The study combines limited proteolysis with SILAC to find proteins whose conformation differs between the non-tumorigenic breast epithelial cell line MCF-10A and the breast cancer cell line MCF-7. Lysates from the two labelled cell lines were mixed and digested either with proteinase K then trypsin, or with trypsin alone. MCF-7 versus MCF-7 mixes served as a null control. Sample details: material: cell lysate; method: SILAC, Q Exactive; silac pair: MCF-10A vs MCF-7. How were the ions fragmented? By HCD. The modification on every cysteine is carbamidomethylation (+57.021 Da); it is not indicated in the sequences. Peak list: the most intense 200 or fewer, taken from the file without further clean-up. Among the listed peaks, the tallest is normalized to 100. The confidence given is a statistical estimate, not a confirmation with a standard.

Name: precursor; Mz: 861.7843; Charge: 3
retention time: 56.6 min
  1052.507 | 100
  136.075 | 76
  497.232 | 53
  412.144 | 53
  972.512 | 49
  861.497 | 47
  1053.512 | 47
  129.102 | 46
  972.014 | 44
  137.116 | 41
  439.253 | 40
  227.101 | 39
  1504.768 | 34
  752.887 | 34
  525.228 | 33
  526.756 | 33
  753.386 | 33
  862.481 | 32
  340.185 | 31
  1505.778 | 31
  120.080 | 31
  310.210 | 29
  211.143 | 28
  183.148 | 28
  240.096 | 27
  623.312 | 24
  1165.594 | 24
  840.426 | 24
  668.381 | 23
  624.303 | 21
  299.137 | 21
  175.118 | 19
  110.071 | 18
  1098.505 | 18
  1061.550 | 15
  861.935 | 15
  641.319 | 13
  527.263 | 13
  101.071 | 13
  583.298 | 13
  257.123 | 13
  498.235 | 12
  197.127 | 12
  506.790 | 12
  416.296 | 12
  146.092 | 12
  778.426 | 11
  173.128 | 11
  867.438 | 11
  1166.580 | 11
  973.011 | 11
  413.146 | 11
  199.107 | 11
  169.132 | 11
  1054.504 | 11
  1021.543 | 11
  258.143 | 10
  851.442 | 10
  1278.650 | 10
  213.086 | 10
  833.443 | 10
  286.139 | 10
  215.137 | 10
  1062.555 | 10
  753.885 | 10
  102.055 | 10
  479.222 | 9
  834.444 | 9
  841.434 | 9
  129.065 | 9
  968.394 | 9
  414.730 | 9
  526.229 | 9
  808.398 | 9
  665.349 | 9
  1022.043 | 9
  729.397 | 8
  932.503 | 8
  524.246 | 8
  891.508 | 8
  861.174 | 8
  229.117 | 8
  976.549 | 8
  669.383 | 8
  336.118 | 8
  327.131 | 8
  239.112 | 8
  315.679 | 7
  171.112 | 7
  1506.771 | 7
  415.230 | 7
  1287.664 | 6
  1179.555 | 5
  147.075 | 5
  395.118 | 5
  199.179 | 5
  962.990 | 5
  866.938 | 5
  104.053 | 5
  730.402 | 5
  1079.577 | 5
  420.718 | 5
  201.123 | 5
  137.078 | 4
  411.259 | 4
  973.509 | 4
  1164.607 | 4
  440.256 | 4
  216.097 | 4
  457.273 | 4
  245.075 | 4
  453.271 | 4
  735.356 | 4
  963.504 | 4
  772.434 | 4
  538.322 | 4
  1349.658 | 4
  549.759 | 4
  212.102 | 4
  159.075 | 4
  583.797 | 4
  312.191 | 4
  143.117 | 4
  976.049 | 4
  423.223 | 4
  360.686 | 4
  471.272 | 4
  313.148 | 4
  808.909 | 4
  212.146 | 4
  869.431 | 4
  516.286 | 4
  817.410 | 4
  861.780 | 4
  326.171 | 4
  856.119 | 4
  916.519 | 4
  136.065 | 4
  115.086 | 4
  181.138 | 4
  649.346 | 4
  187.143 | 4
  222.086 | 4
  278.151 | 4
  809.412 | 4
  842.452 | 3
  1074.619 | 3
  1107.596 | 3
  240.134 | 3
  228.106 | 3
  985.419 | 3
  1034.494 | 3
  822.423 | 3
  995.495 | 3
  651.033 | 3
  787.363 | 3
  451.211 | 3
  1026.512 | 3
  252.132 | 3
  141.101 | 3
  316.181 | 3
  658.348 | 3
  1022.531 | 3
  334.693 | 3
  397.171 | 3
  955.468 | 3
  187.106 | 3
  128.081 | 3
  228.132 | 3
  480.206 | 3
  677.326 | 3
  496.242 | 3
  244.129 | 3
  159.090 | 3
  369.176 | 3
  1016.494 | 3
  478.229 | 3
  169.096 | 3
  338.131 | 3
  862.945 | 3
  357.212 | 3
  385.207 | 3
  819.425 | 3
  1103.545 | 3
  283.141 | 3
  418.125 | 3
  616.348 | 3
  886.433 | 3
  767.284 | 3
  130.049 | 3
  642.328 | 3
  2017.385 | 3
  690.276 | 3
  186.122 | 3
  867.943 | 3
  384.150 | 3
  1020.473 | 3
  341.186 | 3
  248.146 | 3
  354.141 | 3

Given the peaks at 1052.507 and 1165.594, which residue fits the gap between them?
The residue mass of leucine or isoleucine (L/I) is 113.084, which matches the gap of 113.087.

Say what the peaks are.
175.118 [y1 +R] | 416.296 [y3 +LK] | 668.381 [y5 +HD] | 334.693 [y5 2+] | 840.426 [y7 +GD] | 420.718 [y7 2+] | 478.229 [y8 2+ +D] | 1052.507 [y9 +P] | 526.756 [y9 2+] | 1165.594 [y10 +L] | 583.298 [y10 2+] | 1504.768 [y13 +PEI] | 752.887 [y13 2+] | 817.410 [y14 2+ +E] | 866.938 [y15 2+ +V] | 972.014 [y17 2+ +PI] | 1021.543 [y18 2+ +V] | 257.123 [b2 +QQ] | 641.319 [b6] | 1079.577 [b10] | 822.423 [y7-H2O] | 1034.494 [y9-H2O] | 808.398 [y14-H2O 2+] | 963.504 [y17-NH3 2+] | 239.112 [b2-H2O] | 240.096 [b2-NH3] | 354.141 [b3-H2O] | 412.144 [b4-NH3] | 524.246 [b5-H2O] | 525.228 [b5-NH3] | 623.312 [b6-H2O] | 833.443 [b8-H2O] | 1061.550 [b10-H2O] | 101.071 [a1] | 861.780 [precursor 3+] | 143.117 [internal-GI-CO] | 169.132 [internal-VP-CO] | 171.112 [internal-GI] | 183.148 [internal-PI-CO] | 197.127 [internal-VP] | 199.107 [internal-EP-CO] | 201.123 [internal-VE-CO] | 211.143 [internal-PI] | 213.086 [internal-PD] | 227.101 [internal-EP] | 229.117 [internal-VE] | 286.139 [internal-N(deam)GI] | 310.210 [internal-IVP] | 326.171 [internal-VEP] | 340.185 [internal-PEI] | 357.212 [internal-DLK] | 385.207 [internal-N(deam)GIV] | 439.253 [internal-PIVE] | 453.271 [internal-PEIL] | 665.349 [internal-PIVEPE] | 102.055 [E immonium] | 110.071 [H immonium] | 212.146 [internal-PI M+1] | 228.106 [internal-EP M+1] | 341.186 [internal-PEI M+1] | 413.146 [b4-NH3 M+1] | 440.256 [internal-PIVE M+1] | 526.229 [b5-NH3 M+1] | 583.797 [y10 2+ M+1] | 642.328 [b6 M+1] | 669.383 [y5 M+1] | 753.386 [y13 2+ M+1] | 753.885 [y13 2+ M+2] | 834.444 [b8-H2O M+1] | 841.434 [y7 M+1] | 972.512 [y17 2+ M+1] | 973.011 [y17 2+ M+2] | 973.509 [y17 2+ M+3] | 1022.043 [y18 2+ M+1] | 1053.512 [y9 M+1] | 1062.555 [b10-H2O M+1] | 1505.778 [y13 M+1] | 1506.771 [y13 M+2]

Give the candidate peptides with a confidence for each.
QQN(deam)GIVPIVEPEILPDGDHDLKR
ID confidence: 0.99
Runners-up: none found